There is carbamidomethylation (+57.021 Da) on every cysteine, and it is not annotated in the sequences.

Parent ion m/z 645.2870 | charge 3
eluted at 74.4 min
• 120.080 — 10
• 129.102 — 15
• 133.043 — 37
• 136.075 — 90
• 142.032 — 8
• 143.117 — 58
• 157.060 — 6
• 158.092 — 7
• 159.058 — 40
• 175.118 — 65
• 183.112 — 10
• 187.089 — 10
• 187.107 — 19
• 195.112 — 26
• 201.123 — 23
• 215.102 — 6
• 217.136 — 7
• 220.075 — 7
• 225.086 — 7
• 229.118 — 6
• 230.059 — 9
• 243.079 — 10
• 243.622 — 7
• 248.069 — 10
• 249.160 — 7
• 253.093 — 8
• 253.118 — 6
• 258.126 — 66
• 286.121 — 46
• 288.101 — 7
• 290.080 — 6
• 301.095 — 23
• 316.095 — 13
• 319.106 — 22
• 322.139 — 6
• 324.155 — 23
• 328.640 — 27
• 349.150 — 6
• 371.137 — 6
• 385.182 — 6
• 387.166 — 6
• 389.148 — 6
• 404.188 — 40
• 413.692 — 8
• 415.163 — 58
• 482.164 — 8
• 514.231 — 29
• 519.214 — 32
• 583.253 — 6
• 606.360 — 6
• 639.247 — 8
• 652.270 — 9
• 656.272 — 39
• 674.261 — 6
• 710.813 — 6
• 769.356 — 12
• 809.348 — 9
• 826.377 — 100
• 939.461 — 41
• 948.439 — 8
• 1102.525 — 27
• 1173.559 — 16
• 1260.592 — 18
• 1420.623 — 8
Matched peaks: {"y1 +R": 175.118, "y3 +ND": 404.188, "y4 +D": 519.214, "y5 +H": 656.272, "y5^2+": 328.640, "y6 +L": 769.356, "y6^2+": 385.182, "y7 +G": 826.377, "y7^2+": 413.692, "y8 +L": 939.461, "y9 +Y": 1102.525, "y10 +A": 1173.559, "y11 +S": 1260.592, "y12 +C": 1420.623, "y12^2+": 710.813, "b2 +(+26)-VC": 286.121, "b3 +E": 415.163, "b4 +V": 514.231, "b5 +C": 674.261, "y1-NH3": 158.092, "y5-NH3": 639.247, "y7-NH3": 809.348, "a2": 258.126, "a3": 387.166, "internal EV-CO": 201.123, "internal CS-CO": 220.075, "internal EV": 229.118, "internal CS-H2O": 230.059, "internal CS": 248.069, "internal HD": 253.093, "internal CE": 290.080, "internal CSA-H2O": 301.095, "internal CSA": 319.106, "internal SAY": 322.139, "internal CEV-H2O": 371.137, "internal CEV": 389.148, "internal HDND": 482.164, "imm(C(cam))": 133.043, "imm(Y)": 136.075}
Rank 1: (+26)-VCEVCSAYLGLHDNDR, probable, 90%
Modified residues: an acetaldehyde adduct on the N-terminus
Monoisotopic mass: 1932.8458 Da
Mass error: -3.4 ppm
Share of listed intensity explained: 74%
Neutral mass: 1932.839 Da
Order not fixed by the main ion series: V1-C2, N14-D15

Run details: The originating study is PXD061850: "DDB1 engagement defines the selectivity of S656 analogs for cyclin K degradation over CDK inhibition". The sample originates from Homo sapiens. The study characterises S656, a molecular glue degrader that drives CRL4-dependent degradation of cyclin K, found in a phenotypic screen of primary acute myeloid leukemia specimens. Whole-proteome mass spectrometry compared OCI-AML5 cells treated for 5 hours with 8 µM S656 or DMSO vehicle in biological triplicate. Proteins were cut into peptides with trypsin. Recorded with HCD fragmentation (instrument: Q Exactive HF).